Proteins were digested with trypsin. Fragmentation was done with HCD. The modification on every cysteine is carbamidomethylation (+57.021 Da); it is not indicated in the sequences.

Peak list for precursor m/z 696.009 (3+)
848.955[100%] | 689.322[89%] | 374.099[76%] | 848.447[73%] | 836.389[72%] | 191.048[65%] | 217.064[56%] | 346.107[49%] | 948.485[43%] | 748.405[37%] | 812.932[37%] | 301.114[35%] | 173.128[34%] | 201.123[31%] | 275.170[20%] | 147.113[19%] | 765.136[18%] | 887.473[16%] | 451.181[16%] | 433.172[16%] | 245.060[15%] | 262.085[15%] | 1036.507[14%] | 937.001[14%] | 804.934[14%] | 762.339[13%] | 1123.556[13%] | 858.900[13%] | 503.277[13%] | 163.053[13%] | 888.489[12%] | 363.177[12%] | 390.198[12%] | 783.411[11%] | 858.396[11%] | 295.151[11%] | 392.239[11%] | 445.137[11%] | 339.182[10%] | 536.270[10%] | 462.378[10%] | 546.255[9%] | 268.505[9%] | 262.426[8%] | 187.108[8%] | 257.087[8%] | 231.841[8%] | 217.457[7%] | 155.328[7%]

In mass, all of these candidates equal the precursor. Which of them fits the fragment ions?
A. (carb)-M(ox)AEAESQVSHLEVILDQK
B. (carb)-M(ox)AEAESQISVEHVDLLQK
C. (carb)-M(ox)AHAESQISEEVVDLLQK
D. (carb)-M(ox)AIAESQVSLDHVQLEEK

A = (carb)-M(ox)AEAESQVSHLEVILDQK. The b and y ion matches total 10 for A, 8 for B, 5 for C and 4 for D.

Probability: 99%
What each peak is:
mz,ion
147.113,y1
275.170,y2
390.198,y3
503.277,y4
748.405,y13^2+
812.932,y14^2+
848.447,y15^2+
948.485,y17^2+
191.048,b1
262.085,b2
163.053,a1
848.955,y15^2+ M+1